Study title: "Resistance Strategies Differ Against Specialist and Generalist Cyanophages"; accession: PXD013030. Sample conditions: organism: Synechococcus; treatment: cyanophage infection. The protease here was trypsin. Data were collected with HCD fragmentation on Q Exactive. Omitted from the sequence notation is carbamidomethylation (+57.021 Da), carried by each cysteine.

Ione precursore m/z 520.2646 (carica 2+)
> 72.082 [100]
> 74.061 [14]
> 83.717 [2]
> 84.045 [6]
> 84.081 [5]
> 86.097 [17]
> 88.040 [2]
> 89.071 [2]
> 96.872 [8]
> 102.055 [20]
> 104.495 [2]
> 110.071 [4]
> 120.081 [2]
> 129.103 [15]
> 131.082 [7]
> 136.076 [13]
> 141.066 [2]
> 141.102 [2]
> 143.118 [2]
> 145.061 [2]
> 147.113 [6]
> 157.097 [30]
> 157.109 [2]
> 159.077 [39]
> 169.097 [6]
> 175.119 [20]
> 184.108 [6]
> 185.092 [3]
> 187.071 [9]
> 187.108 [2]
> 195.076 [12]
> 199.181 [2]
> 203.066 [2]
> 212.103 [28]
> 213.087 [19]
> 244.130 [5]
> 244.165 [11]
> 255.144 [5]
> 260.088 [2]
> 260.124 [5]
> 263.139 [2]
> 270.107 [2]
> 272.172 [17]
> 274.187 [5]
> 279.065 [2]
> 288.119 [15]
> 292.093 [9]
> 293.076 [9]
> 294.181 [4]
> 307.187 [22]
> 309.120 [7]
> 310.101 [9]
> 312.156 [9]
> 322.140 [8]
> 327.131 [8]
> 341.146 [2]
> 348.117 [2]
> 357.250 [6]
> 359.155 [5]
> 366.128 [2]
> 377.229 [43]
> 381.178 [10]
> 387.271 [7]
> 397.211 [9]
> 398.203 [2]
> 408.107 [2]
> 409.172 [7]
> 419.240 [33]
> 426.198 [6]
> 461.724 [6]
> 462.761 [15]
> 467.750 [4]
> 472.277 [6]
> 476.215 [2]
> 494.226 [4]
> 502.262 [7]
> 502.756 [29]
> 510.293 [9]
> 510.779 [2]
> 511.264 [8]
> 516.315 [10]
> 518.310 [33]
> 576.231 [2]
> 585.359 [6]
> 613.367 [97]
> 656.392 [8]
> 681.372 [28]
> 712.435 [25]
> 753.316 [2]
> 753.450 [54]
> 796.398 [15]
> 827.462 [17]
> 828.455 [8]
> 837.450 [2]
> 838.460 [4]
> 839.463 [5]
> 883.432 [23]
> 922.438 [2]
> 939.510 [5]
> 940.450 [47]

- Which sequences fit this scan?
  #1 VGSDYVFPR [almost certain]

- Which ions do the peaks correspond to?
  imm. V: 72.082
imm. D: 88.040
imm. F: 120.081
a2: 129.103
imm. Y: 136.076
b2: 157.097
y1-H2O: 157.109
y1: 175.119
b3: 244.130
y2-NH3: 255.144
internal GSD: 260.088
y2: 272.172
b4-H2O: 341.146
internal SDY-H2O: 348.117
b4: 359.155
internal SDY: 366.128
y3: 419.240
y8-H2O++: 461.724
prec-H2O++: 511.264
y4: 518.310
y5: 681.372
y6: 796.398
y7: 883.432
y8-H2O: 922.438
y8: 940.450

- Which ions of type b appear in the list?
  b2, b3 and b4.